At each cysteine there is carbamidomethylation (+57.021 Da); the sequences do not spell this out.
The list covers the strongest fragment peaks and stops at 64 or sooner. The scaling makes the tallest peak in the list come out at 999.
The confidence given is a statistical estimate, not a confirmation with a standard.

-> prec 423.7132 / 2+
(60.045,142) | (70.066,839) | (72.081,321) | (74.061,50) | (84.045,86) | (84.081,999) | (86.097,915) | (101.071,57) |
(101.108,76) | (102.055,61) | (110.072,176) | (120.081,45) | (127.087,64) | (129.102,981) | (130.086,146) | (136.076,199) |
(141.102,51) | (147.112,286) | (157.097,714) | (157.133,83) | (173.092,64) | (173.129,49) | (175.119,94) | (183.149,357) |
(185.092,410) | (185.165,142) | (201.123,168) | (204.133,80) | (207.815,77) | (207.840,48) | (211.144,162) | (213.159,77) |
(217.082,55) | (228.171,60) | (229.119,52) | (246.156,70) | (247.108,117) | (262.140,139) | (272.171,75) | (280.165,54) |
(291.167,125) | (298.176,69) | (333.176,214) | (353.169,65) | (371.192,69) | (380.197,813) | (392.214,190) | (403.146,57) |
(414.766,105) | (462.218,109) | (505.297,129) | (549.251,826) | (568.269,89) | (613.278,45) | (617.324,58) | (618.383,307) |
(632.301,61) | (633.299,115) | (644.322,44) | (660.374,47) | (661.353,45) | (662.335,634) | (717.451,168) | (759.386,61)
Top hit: SPLSEADK, 99%
PTMs: none; Molecular formula: C35H59N9O15; Calculated monoisotopic mass: 845.4131 Da; Error: -1.4 ppm; Protein match: Starvation-inducible DNA protecting protein (RAM_45510, A0A9R0P7B7); Position in protein: 8-15; Observed mass: 845.412 Da; Residues whose order the peaks leave open: none
Annotation:
  60.045 a1
  70.066 Imm-P
  84.045 Imm-E-H2O
  84.081 Imm-K-NH3
  86.097 Imm-L/I
  101.108 Imm-K
  102.055 Imm-E
  129.102 y1-H2O
  130.086 y1-NH3
  147.112 y1
  157.097 a2
  173.129 int LS-CO
  183.149 int PL-CO
  185.092 b2
  201.123 int LS
  211.144 int PL
  217.082 int SE
  262.140 y2
  280.165 b3-H2O
  298.176 b3
  333.176 y3
  371.192 y7-H2O^2+
  380.197 y7^2+
  403.146 int SEAD
  462.218 y4
  549.251 y5
  613.278 int PLSEAD
  644.322 y6-H2O
  662.335 y6
  759.386 y7
Likely co-fragmented peptide: KVLLTSGK, charge 2, m/z 423.28; its peaks: y2 204.133, b2 228.171, y3 291.167, y4 392.214, y5 505.297, y6 618.383, y7 717.451

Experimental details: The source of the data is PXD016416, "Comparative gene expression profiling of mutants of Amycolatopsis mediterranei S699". Sample species: Amycolatopsis mediterranei S699. Sample details: material: cells. Digestion protease: trypsin. These spectra were measured on Q Exactive.